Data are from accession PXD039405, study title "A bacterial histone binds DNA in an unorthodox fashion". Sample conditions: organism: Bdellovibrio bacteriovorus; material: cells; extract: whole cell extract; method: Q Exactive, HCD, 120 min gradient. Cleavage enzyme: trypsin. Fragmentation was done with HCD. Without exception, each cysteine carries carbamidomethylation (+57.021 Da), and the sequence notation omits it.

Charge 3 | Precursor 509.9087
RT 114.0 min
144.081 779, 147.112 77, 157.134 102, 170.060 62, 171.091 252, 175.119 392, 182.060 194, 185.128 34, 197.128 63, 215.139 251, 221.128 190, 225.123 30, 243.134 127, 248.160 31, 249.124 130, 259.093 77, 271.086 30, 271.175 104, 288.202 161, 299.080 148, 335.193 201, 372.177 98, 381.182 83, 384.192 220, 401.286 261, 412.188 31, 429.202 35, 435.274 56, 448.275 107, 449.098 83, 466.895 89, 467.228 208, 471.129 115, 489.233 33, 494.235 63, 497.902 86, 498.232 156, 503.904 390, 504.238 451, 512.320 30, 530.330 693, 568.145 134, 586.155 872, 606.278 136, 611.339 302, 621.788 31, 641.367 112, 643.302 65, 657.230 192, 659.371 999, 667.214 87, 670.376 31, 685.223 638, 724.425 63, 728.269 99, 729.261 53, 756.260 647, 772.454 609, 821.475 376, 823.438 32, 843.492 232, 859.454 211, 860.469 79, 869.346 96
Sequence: not identified
Neutral mass: 1526.704 Da